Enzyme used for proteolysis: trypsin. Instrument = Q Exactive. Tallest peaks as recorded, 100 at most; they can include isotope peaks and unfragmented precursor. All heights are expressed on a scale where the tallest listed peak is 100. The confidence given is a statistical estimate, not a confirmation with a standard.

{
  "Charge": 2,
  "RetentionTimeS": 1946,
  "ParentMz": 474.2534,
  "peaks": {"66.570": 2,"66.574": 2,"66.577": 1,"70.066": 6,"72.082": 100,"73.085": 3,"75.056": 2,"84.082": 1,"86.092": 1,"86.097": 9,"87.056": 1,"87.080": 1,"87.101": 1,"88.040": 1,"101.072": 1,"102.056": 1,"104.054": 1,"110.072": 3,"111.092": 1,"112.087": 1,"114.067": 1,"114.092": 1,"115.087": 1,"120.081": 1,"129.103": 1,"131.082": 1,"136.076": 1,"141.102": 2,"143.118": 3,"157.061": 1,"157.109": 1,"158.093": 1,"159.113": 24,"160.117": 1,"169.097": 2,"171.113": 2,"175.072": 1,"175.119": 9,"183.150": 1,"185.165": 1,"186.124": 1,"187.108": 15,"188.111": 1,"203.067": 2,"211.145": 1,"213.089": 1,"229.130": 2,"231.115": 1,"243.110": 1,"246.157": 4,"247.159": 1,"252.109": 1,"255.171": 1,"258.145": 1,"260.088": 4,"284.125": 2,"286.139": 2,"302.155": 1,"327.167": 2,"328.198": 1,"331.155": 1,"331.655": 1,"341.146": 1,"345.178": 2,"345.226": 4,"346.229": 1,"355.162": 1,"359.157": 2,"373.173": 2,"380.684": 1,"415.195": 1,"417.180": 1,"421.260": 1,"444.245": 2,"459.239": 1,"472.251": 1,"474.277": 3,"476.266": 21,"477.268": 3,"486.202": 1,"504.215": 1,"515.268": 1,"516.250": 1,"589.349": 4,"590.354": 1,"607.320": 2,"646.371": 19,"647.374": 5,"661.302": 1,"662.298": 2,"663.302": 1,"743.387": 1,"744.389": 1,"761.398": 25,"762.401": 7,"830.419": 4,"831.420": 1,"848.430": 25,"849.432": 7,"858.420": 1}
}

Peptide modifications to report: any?
No, none.

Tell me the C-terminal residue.
R, arginine.

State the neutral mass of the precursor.
It is 946.492 Da, since (m/z − 1.00728) × 2 gives that value.

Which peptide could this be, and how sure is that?
  VSDGIMVAR: 99%

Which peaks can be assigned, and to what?
175.12 y1, 246.16 y2, 345.23 y3, 476.27 y4, 589.35 y5, 646.37 y6, 761.40 y7, 848.43 y8, 187.11 b2, 359.16 b4, 157.11 y1-H2O, 158.09 y1-NH3, 229.13 y2-NH3, 328.20 y3-NH3, 459.24 y4-NH3, 743.39 y7-H2O, 830.42 y8-H2O, 169.10 b2-H2O, 284.13 b3-H2O, 341.15 b4-H2O, 159.11 a2, 143.12 int. GI-CO, 171.11 int. GI, 175.07 int. SD-CO, 203.07 int. SD, 231.12 int. MV, 260.09 int. SDG, 286.14 int. DGI, 302.16 int. GIM, 373.17 int. SDGI, 417.18 int. DGIM, 72.08 Imm-V, 86.10 Imm-L/I, 88.04 Imm-D, 104.05 Imm-M, 112.09 Imm-R-NH3, 73.09 Imm-V isotope, 87.10 Imm-L/I isotope, 160.12 a2 isotope, 188.11 b2 isotope, 247.16 y2 isotope, 346.23 y3 isotope, 477.27 y4 isotope, 590.35 y5 isotope, 647.37 y6 isotope, 744.39 y7-H2O isotope, 762.40 y7 isotope, 831.42 y8-H2O isotope, 849.43 y8 isotope

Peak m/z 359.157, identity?
The ion at m/z 359.157 is b4, corresponding to the first 4 residues (VSDG), charge 1+.

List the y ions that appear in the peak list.
y1, y2, y3, y4, y5, y6, y7 and y8.